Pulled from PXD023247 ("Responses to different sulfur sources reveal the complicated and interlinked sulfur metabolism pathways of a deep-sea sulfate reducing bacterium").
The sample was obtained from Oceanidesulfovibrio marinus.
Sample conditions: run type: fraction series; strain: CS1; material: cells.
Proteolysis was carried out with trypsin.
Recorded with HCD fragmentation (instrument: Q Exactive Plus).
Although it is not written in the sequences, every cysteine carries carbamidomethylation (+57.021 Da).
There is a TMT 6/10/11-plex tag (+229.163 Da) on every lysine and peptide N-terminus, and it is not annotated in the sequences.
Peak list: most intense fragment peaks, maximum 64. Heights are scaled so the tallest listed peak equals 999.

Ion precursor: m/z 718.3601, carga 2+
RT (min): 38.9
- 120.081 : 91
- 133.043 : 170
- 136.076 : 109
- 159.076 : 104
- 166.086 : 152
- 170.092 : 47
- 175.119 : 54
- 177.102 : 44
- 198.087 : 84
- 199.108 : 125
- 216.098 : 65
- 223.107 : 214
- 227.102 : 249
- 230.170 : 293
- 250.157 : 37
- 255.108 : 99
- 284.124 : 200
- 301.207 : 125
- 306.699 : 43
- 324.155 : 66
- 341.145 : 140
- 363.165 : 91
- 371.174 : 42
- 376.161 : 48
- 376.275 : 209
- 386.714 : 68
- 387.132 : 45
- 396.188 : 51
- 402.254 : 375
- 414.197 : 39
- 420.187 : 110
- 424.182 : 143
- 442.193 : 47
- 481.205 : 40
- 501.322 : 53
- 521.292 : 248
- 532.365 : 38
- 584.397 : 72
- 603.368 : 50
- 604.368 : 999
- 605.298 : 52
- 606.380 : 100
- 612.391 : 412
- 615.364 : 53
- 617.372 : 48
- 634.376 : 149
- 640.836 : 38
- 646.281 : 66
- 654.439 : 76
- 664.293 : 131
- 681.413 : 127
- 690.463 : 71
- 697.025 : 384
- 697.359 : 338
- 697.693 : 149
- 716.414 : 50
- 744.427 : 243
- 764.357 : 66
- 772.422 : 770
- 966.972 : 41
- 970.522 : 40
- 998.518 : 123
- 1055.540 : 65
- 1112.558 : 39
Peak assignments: 772.422 [b5+], 612.391 [b4+], 402.254 [b2+], 230.170 [intact tag], 744.427 [a5+], 223.107 [y2+], 284.124 [internal PEG], 133.043 [imm C(cam)], 166.086 [y1+], 341.145 [internal PEGG], 664.293 [y7+], 301.207 [b1+], 998.518 [b7+], 420.187 [y5-H2O+], 120.081 [imm F], 363.165 [y4-H2O+], 198.087 [internal GGT-H2O], 584.397 [a4+], 324.155 [y3+], 646.281 [y7-H2O+], 1055.540 [b8+], 216.098 [internal GGT], 442.193 [internal PEGGT], 387.132 [internal CPE], 371.174 [internal PLC], 970.522 [a7+], 1112.558 [b9+]
Shortlist:
  ATPLCPEGGTGF [very strong, 99%]
Modified residues: only the fixed ones | Formula: C60[13C]4H99N14[15N]O20S | Calculated monoisotopic mass: 1434.7016 Da | Explained intensity: 48% | Bonds covered: 9 of 11 | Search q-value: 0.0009 | From protein: Probable cytosol aminopeptidase (pepA, A0ABX6NJZ2) | Peptide ends: one end was not made by the enzyme | Order not shown by the fragments: P3-L4, P6-E7